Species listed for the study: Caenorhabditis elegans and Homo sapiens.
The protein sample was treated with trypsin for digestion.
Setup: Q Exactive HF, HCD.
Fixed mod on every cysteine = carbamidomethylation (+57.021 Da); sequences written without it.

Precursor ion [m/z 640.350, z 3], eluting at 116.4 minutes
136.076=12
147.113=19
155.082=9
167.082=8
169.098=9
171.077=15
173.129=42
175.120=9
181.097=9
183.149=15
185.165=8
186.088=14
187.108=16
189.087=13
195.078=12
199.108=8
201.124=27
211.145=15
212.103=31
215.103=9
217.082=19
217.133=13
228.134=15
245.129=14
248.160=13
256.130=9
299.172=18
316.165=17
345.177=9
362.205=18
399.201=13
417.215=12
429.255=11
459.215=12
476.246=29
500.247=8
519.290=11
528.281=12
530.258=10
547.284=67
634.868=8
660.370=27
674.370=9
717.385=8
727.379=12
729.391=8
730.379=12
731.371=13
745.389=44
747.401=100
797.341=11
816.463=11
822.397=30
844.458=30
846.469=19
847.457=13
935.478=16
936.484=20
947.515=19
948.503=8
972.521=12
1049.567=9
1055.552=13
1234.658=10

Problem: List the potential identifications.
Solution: LPFATTGGVQTVSIANNTK, near certain

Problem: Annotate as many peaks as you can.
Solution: y1 (147.113) | int VS-H2O (169.098) | int TV-CO (173.129) | a2 (183.149) | int AN (186.088) | int VS (187.108) | int TV (201.124) | b2 (211.145) | int PF-CO (217.133) | int VQ (228.134) | int PF (245.129) | y2 (248.160) | int IAN (299.172) | int PFA (316.165) | y3-NH3 (345.177) | y3 (362.205) | int PFAT (417.215) | b4 (429.255) | y4 (476.246) | y5-NH3 (530.258) | y5 (547.284) | y6 (660.370) | b8-H2O (727.379) | y7-H2O (729.391) | y7-NH3 (730.379) | b8 (745.389) | y7 (747.401) | a9 (816.463) | b9 (844.458) | y8 (846.469) | y9 (947.515) | b10 (972.521) | b11-H2O (1055.552)

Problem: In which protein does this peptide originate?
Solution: Major sperm protein (CELE_F21H7.5, O45386, Caenorhabditis elegans), residues 208 to 226.

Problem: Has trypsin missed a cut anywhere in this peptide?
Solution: None were missed.

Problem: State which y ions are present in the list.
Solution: y1, y2, y3, y4, y5, y6, y7, y8 and y9.